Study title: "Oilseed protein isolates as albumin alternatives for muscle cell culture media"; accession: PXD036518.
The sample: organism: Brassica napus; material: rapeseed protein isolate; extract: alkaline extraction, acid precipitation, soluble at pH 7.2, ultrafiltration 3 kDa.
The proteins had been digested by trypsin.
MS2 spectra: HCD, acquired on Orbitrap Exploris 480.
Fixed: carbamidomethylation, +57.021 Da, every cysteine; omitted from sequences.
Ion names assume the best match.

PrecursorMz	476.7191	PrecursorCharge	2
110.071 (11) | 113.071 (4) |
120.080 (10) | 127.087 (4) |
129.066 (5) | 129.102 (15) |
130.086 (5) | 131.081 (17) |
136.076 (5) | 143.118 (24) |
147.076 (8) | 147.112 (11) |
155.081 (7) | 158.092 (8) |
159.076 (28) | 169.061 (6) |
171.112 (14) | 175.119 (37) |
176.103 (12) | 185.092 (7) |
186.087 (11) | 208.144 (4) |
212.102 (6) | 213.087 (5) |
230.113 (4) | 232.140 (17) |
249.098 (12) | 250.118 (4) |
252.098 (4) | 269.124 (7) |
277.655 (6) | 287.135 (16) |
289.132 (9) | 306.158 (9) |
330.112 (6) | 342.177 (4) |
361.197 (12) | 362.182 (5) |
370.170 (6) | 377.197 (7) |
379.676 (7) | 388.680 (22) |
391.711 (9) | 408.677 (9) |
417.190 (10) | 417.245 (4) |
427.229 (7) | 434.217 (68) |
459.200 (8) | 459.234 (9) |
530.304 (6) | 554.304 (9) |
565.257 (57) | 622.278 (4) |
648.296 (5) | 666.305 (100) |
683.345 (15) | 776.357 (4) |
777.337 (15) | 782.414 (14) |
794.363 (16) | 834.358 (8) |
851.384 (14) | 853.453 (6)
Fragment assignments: 175.119: y1; 306.158: y2; 377.197: y3; 434.217: y4; 565.257: y5; 666.305: y6; 794.363: y7; 851.384: y8; 159.076: b2; 287.135: b3; 158.092: y1-NH3; 289.132: y2-NH3; 417.190: y4-NH3; 648.296: y6-H2O; 776.357: y7-H2O; 777.337: y7-NH3; 388.680: y7-H2O++; 834.358: y8-NH3; 269.124: b3-H2O; 370.170: b4-H2O; 131.081: a2; 129.066: internal GA; 186.087: internal GQ; 212.102: internal QT-H2O; 230.113: internal QT
Assignment: TGQTMGAMR, very strong
Mods: none | Chemical formula: C36H65N13O13S2 | Bonds covered: 8 of 8 | Precursor neutral mass: 951.424 Da | Residues the ladder does not order: none